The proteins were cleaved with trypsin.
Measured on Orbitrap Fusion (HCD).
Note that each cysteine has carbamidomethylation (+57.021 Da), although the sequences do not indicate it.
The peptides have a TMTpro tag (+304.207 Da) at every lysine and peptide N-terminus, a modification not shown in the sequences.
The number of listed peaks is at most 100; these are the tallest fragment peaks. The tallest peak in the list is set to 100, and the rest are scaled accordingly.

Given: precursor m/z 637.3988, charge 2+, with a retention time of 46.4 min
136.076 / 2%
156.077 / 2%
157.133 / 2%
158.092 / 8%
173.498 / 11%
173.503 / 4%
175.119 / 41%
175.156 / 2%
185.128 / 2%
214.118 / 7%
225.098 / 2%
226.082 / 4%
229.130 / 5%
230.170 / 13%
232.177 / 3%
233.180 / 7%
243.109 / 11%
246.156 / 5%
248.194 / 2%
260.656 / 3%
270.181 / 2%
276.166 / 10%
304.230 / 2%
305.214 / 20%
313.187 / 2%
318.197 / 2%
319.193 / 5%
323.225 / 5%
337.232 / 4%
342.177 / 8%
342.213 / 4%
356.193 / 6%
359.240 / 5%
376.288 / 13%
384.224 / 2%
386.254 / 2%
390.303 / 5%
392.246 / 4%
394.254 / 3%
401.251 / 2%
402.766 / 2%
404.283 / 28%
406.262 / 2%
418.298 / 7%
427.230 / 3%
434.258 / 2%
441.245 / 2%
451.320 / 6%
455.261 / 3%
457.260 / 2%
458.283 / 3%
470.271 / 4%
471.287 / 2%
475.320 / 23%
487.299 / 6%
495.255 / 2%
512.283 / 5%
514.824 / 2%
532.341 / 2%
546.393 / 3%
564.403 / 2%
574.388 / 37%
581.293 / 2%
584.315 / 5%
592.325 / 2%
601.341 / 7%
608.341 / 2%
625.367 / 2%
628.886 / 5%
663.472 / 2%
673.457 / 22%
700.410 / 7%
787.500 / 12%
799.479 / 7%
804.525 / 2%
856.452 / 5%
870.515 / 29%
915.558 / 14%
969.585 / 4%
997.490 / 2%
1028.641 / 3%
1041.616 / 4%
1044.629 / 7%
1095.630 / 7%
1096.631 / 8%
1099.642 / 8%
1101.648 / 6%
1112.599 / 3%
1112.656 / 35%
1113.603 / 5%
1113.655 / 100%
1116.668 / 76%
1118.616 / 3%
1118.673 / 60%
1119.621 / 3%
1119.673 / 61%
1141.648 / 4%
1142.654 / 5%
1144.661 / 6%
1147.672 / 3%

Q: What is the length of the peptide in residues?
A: Peptide length = 9 residues.

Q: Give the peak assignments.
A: 158.092 y(1)-NH3 | 175.119 y(1) | 229.130 y(2)-NH3 | 246.156 y(2) | 270.181 int. AVV | 305.214 whole tag | 313.187 int. VVN | 342.177 int. VNQ | 342.213 y(3)-NH3 | 356.193 int. NQI | 359.240 y(3) | 376.288 a(1) | 384.224 int. AVVN | 404.283 b(1) | 427.230 int. NQIA | 441.245 int. VVNQ | 455.261 int. VNQI | 470.271 y(4)-NH3 | 475.320 b(2) | 487.299 y(4) | 546.393 a(3) | 574.388 b(3) | 584.315 y(5)-NH3 | 601.341 y(5) | 628.886 parent-NH3²⁺ | 673.457 b(4) | 700.410 y(6) | 787.500 b(5) | 799.479 y(7) | 870.515 y(8) | 915.558 b(6) | 1028.641 b(7)

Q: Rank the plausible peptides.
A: VAVVNQIAR
Match confidence: 99%
Other possibilities: -